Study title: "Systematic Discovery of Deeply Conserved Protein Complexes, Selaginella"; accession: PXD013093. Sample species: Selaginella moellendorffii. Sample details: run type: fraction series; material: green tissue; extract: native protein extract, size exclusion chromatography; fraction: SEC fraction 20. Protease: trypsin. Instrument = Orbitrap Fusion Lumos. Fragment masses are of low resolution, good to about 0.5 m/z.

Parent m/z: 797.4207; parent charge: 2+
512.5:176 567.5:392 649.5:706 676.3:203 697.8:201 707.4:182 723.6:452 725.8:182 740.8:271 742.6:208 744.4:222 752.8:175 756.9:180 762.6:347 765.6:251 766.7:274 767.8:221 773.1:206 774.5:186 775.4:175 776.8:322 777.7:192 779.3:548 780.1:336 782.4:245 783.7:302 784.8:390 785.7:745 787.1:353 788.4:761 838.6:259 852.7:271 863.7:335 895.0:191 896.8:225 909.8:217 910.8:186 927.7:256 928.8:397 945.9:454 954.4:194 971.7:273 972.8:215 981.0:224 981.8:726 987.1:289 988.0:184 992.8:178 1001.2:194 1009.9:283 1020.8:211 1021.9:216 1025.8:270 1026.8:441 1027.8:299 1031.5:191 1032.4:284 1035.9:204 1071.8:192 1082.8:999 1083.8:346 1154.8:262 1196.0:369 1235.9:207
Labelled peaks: 512.5 is b5 | 567.5 is y5 | 723.6 is y7 | 742.6 is b7 | 788.4 is precursor-H2O(2+) | 852.7 is y8 | 928.8 is b9 | 981.8 is y9 | 1082.8 is y10 | 1083.8 is y10 isotope | 1196.0 is y11
Call: IGDLLTEEGVGLYSK, probability 0.99
Calculated monoisotopic mass: 1592.8298 Da | Explained intensity: 26% | Observed mass: 1592.827 Da